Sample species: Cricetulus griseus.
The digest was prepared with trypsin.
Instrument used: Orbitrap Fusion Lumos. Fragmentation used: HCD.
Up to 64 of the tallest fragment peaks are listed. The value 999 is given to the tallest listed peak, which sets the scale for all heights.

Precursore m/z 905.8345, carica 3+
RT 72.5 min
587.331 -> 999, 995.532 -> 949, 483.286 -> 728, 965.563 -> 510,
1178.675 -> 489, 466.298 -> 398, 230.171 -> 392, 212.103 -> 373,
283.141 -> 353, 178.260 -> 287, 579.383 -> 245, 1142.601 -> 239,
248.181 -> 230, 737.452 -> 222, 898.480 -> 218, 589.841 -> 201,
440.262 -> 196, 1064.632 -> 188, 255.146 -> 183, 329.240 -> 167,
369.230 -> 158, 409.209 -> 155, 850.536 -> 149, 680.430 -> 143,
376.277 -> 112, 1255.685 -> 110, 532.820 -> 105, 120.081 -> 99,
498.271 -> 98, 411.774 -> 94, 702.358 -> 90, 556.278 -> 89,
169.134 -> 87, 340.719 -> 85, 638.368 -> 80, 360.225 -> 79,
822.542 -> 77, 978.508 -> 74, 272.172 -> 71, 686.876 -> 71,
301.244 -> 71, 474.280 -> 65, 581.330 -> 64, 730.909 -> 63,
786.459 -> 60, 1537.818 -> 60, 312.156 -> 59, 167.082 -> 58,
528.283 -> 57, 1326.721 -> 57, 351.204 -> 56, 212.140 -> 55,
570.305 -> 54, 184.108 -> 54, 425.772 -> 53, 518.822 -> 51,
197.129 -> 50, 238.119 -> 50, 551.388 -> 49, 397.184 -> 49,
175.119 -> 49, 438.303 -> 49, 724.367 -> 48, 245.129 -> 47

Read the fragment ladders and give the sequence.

The precursor appears at m/z 905.8345 with charge 3+; its neutral mass is 2714.482 Da.

Start at 19.018 (water plus a proton) and follow the y series from the C-terminus:
y1 175.119: +156.101 = R
y2 272.172: +97.053 = P
y4 440.262: +168.090 = a gap consistent with A + P
y5 587.331: +147.069 = F
y6 702.358: +115.027 = D
y8 898.480: +196.122 = a gap consistent with P + V
y9 995.532: +97.052 = P
y10 1142.601: +147.069 = F
y11 1255.685: +113.084 = L/I
y12 1326.721: +71.036 = A
y14 1537.818: +211.097 = a gap consistent with N + P
MH+ minus the last y ion: 1177.67 = a gap (residues unknown)

b series, N-terminal end first, starting from the mass of a proton (1.007):
b1 329.240: +328.233 = V with the terminal +229.16
b2 466.298: +137.058 = H
b3 579.383: +113.085 = L/I
b4 680.430: +101.047 = T
b5 737.452: +57.022 = G
b6 850.536: +113.084 = L/I
b7 965.563: +115.027 = D
b8 1064.632: +99.069 = V
b9 1178.675: +114.043 = N

What the steps support is [+229.1629]-VHLTGLDVN<211.097>ALFP<196.122>DF<168.090>PR; they leave the rest open. Mass does not tell L from I, so L stands for either.

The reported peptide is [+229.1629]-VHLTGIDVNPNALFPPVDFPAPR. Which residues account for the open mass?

211.097: PN, 211.096 by calculation
196.122: PV, 196.121 by calculation
168.090: PA, 168.090 by calculation
Peptide mass: 2714.475 Da (calculated).

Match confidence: 99%
Ions assigned: 120.08 (F immonium), 169.13 (internal PV-CO), 175.12 (y1), 184.11 (internal NP-CO), 197.13 (internal PV), 212.10 (internal NP), 230.17 (whole tag), 245.13 (internal FP), 255.15 (y2-NH3), 272.17 (y2), 283.14 (internal PNA), 301.24 (a1), 312.16 (internal PVD), 329.24 (b1), 340.72 (b4++), 360.23 (b5-H2O++), 369.23 (b5++), 397.18 (internal NPNA), 409.21 (internal PPVD), 425.77 (b6++), 438.30 (a2), 440.26 (y4), 466.30 (b2), 474.28 (b7-H2O++), 483.29 (b7++), 498.27 (y9++), 532.82 (b8++), 551.39 (a3), 556.28 (internal PPVDF), 570.31 (y5-NH3), 579.38 (b3), 581.33 (b9-NH3++), 587.33 (y5), 589.84 (b9++), 638.37 (b10++), 680.43 (b4), 686.88 (b11-NH3++), 702.36 (y6), 730.91 (b12++), 737.45 (b5), 822.54 (a6), 850.54 (b6), 898.48 (y8), 965.56 (b7), 978.51 (y9-NH3), 995.53 (y9), 1064.63 (b8), 1142.60 (y10), 1178.68 (b9), 1255.69 (y11), 1326.72 (y12), 1537.82 (y14)